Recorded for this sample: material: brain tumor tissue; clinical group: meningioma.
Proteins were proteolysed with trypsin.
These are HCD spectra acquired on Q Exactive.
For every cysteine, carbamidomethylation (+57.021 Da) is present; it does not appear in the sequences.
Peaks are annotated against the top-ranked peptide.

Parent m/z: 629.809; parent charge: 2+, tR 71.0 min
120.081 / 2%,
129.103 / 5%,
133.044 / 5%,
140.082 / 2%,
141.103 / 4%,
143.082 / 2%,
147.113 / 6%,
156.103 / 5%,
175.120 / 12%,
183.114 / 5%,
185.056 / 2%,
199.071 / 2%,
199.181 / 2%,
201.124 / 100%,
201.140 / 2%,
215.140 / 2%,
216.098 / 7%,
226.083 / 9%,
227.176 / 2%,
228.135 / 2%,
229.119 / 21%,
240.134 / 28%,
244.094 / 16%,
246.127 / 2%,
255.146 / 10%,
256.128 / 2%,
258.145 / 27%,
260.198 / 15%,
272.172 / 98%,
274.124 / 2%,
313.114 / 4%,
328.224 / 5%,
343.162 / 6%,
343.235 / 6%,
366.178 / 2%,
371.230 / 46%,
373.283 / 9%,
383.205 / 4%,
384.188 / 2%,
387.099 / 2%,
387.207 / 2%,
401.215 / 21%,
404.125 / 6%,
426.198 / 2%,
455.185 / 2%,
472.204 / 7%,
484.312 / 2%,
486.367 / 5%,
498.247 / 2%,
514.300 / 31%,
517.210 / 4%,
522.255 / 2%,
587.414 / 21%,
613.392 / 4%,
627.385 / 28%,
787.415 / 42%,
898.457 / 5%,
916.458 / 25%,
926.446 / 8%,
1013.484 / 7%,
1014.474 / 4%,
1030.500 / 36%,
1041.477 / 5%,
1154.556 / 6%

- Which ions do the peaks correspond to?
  [(175.120, "y1"), (272.172, "y2"), (401.215, "y3"), (514.300, "y4"), (627.385, "y5"), (787.415, "y6"), (916.458, "y7"), (1030.500, "y8"), (229.119, "b2"), (343.162, "b3"), (472.204, "b4"), (255.146, "y2-NH3"), (383.205, "y3-H2O"), (384.188, "y3-NH3"), (1013.484, "y8-NH3"), (201.124, "a2"), (199.181, "internal-LL-CO"), (216.098, "internal-NE-CO"), (226.083, "internal-NE-H2O"), (227.176, "internal-LL"), (228.135, "internal-IN"), (244.094, "internal-NE"), (246.127, "internal-CL-CO"), (274.124, "internal-CL"), (387.207, "internal-CLL"), (404.125, "internal-NEC"), (517.210, "internal-INEC"), (133.044, "C(cam) immonium")]

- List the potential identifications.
  DINECLLEPR, secure, 99%

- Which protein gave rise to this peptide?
  Fibrillin-1 (FBN1, P35555), residues 1973 to 1982.